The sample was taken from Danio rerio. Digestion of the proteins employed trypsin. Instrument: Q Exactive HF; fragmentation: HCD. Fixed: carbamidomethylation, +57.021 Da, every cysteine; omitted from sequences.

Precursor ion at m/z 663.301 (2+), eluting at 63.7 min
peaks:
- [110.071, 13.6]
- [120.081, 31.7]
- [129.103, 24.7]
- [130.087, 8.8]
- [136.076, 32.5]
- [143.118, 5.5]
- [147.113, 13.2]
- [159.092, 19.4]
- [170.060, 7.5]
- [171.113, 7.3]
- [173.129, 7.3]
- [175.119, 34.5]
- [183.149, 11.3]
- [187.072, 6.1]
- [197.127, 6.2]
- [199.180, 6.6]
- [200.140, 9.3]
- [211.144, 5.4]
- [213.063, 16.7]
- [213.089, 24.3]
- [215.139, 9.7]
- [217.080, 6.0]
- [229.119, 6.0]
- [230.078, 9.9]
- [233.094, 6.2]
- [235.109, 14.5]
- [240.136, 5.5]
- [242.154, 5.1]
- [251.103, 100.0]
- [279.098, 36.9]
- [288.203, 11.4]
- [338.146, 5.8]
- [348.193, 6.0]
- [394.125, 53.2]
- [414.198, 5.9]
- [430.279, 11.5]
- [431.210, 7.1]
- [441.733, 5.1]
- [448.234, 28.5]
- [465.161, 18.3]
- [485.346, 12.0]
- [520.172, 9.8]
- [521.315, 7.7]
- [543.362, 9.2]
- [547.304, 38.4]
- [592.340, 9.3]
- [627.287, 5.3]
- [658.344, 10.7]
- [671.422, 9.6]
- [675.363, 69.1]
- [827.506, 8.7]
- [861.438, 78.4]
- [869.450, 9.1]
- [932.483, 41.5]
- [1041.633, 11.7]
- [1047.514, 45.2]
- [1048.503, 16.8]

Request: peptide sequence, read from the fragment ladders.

A precursor at m/z 663.301 with charge 2+ means a neutral mass of 1324.587 Da.

Stepping through the y ions from the C-terminus, beginning from water plus a proton (19.018):
y1 175.119: +156.101 = R
y2 288.203: +113.084 = L/I
y3 448.234: +160.031 = C(+57.02)
y4 547.304: +99.070 = V
y5 675.363: +128.059 = Q
y6 861.438: +186.075 = W
y7 932.483: +71.045 = A
y8 1047.514: +115.031 = D
Beyond the last y ion, up to the whole peptide (MH+): 278.08 = tentatively D + Y, or M + M(+15.99), order unknown

With a proton (1.007) as the starting point, the b ladder from the N-terminus reads:
b2 279.098: +278.091 = tentatively D + Y, or F + M, or M + M(+15.99), order unknown
b3 394.125: +115.027 = D
b4 465.161: +71.036 = A

These steps get as far as [278.091 Da]DAWQVCLR, leaving the gaps open. L is written for L/I.

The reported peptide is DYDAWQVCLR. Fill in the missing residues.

278.091 = DY (calculated 278.090)
The peptide's calculated mass is 1324.587 Da.

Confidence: 0.99
Assignments: a2+ (251.103), y6+ (861.438), y5+ (675.363), b3+ (394.125), y8+ (1047.514), y7+ (932.483), y4+ (547.304), b2+ (279.098), y1+ (175.119), immonium Y (136.076), y3+ (448.234), immonium W (159.092), b4+ (465.161), y2+ (288.203), y3-NH3+ (431.210), internal DA (187.072)